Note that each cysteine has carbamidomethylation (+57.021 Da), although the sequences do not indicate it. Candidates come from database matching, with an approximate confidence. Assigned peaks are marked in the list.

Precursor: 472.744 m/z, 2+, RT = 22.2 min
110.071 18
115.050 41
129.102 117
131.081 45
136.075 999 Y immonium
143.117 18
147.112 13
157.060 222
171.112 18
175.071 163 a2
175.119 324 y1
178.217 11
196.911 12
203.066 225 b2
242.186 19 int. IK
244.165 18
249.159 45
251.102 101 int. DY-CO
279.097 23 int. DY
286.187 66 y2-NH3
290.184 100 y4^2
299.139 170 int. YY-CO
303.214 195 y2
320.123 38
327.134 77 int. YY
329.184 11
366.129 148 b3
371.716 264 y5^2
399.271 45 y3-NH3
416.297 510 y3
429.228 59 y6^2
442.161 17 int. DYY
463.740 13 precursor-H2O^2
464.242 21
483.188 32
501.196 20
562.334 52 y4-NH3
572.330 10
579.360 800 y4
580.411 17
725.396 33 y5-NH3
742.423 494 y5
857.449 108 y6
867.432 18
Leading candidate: SDYYIKR
Posterior probability: 99%
Also possible: none close
Modified residues: none; Calculated mass: 943.4763 Da; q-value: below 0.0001; From protein: Tryptophan halogenase (Fjoh_1110, A5FKY4); Location: 256-262; Observed mass: 943.473 Da; Stretches of unproven order: none

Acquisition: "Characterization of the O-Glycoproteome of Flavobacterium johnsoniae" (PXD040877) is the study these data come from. Species: Flavobacterium johnsoniae UW101. Sample conditions: strain: UW101; extract: SDS-PAGE gel bands, trypsin digest. Protein digestion was performed with trypsin. Recorded on Orbitrap Fusion Lumos.